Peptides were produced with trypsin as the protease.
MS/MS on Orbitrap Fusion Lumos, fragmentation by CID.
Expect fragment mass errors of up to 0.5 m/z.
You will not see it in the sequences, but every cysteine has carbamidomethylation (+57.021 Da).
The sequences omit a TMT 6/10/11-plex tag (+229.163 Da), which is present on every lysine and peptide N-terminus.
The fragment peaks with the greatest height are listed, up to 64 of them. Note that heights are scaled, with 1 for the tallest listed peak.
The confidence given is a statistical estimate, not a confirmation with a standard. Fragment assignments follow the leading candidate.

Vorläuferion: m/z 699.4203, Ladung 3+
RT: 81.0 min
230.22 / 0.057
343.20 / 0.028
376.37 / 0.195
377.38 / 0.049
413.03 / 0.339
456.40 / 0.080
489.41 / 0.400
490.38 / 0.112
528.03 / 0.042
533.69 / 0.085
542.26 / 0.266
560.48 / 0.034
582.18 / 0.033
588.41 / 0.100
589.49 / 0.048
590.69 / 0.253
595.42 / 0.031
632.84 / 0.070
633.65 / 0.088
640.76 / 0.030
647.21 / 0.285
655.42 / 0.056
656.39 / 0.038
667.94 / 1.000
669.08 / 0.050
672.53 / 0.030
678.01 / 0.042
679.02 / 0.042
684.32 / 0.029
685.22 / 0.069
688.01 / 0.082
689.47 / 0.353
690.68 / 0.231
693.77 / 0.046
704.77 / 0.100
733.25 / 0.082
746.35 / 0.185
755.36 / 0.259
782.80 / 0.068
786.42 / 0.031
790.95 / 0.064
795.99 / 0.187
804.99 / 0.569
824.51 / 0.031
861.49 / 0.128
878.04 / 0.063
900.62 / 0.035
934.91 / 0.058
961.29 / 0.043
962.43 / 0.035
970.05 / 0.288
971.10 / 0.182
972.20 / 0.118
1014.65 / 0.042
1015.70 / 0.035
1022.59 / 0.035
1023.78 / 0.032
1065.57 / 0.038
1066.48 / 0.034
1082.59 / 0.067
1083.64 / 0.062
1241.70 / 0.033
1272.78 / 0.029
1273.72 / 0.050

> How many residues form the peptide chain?
15 residues long.

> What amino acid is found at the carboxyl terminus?
It is lysine (K).

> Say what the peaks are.
376.37	y1 +K
489.41	y2 +L
588.41	y3 +V
689.47	y4 +T
1014.65	y7 +PLD
1272.78	y10 +SGN
343.20	b1 +I
456.40	b2 +I
824.51	b5 +RPD
413.03	b5^2
1082.59	b8 +SGN
590.69	b9^2 +P
647.21	b10^2 +L
704.77	b11^2 +D
755.36	b12^2 +T
861.49	b14^2 +VL
672.53	y4-NH3
900.62	y6-NH3
595.42	b3-NH3
746.35	b12-H2O^2 or b12-NH3^2
377.38	y1 isotope
490.38	y2 isotope
589.49	y3 isotope

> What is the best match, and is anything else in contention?
IIRPDSGNPLDTVLK, confident, 99%